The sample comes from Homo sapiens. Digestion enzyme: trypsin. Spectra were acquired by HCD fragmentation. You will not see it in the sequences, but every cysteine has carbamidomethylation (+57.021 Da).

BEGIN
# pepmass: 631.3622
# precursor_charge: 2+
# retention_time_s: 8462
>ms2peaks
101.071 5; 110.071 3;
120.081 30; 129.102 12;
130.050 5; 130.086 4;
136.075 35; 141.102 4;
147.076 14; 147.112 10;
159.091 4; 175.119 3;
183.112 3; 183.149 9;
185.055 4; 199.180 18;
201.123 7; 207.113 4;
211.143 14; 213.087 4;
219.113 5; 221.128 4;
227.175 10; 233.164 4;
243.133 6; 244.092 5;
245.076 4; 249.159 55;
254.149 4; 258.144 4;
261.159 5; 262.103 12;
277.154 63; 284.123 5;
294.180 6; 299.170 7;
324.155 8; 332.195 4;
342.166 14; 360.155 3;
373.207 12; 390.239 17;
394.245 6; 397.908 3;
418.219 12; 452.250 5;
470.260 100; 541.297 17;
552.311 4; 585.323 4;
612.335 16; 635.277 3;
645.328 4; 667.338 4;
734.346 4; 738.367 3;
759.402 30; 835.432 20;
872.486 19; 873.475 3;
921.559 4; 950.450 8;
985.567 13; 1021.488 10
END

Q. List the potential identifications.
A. LYILFAAPPEK
Confidence in the match: 99%

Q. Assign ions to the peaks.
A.
120.08	immonium F
129.10	y1-H2O
130.09	y1-NH3
136.08	immonium Y
147.11	y1
199.18	internal-IL-CO
219.11	internal-FA
227.18	internal-IL
233.16	internal-LF-CO
249.16	a2
258.14	y2-H2O
261.16	internal-LF
277.15	b2
324.16	internal-PPE
332.20	internal-LFA
373.21	y3
390.24	b3
452.25	y4-H2O
470.26	y4
541.30	y5
612.34	y6
759.40	y7
872.49	y8
985.57	y9